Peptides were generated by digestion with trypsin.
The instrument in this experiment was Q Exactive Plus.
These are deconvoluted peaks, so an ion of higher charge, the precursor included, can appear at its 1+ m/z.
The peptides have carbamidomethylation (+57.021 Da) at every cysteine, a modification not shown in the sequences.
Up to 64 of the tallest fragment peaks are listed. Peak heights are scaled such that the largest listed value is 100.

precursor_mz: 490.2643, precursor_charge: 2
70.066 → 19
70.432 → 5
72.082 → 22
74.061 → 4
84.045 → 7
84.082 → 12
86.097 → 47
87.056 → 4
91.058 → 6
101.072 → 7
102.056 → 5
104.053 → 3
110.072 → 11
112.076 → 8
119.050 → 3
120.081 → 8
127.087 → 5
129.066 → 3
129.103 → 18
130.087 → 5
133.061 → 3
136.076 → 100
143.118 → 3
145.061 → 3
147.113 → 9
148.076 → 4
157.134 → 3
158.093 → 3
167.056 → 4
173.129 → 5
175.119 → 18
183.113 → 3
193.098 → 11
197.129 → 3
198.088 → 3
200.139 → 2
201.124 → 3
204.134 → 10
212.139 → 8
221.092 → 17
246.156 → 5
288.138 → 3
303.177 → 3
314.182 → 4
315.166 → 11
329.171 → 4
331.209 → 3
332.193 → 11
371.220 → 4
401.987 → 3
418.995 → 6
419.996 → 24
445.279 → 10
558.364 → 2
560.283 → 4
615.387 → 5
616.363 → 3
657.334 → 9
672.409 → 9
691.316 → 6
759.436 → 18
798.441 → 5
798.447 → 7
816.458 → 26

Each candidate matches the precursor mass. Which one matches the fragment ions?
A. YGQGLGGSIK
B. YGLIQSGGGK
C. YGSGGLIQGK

Choice C, YGSGGLIQGK.

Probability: 0.99
Peak labels: 84.05 -> Imm-Q-NH3, 84.08 -> Imm-K-NH3, 86.10 -> Imm-L/I, 101.07 -> Imm-Q, 129.10 -> y1-H2O, 130.09 -> y1-NH3, 136.08 -> Imm-Y, 145.06 -> internal-GS, 147.11 -> y1, 193.10 -> a2, 204.13 -> y2, 221.09 -> b2, 314.18 -> y3-H2O, 315.17 -> y3-NH3, 332.19 -> y3, 371.22 -> y8-H2O^2, 445.28 -> y4, 558.36 -> y5, 615.39 -> y6, 672.41 -> y7, 759.44 -> y8, 798.45 -> y9-H2O, 816.46 -> y9